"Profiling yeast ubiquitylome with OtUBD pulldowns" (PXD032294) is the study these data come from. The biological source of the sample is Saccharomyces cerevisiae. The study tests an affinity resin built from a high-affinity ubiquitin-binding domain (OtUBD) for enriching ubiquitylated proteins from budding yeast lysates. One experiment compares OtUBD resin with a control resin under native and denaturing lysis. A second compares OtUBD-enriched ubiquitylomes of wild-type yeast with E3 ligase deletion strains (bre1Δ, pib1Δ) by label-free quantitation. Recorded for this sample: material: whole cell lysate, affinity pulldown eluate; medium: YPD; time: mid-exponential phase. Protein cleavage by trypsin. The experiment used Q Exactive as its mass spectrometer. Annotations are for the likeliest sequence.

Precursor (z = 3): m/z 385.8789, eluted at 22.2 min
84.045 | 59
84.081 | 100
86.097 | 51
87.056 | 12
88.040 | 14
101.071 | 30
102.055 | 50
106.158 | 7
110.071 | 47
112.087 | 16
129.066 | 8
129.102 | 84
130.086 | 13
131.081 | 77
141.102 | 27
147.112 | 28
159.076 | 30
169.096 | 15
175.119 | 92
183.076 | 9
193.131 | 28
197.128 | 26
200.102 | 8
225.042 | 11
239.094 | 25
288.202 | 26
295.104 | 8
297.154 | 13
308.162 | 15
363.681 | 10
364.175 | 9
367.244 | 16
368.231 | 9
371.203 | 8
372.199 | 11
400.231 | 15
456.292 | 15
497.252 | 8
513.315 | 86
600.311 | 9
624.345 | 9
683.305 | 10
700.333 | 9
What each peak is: 175.12 = y1 +R, 288.20 = y2 +L, 193.13 = y3(2+) +P, 456.29 = y4 +A, 513.32 = y5 +G, 400.23 = b3 +RKD, 700.33 = b6 +NEG, 367.24 = y3-H2O, 368.23 = y3-NH3, 624.35 = y6-H2O, 497.25 = b4-NH3, 683.31 = b6-NH3, 84.05 = immonium E-H2O, 84.08 = immonium K-NH3, 86.10 = immonium L/I, 87.06 = immonium N, 88.04 = immonium D, 102.06 = immonium E, 112.09 = immonium R-NH3
Ranked matches:
#1 RKDNEGAPLR, probability 0.99
PTMs: none
Chemical formula: C47H82N18O16
Calculated monoisotopic mass: 1154.6156 Da
Precursor error: -0.6 ppm
Explained intensity: 54%
Bond coverage: 6 of 9
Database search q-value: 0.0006
Source protein: Protein SAN1 (SAN1, P22470)
Organism: Saccharomyces cerevisiae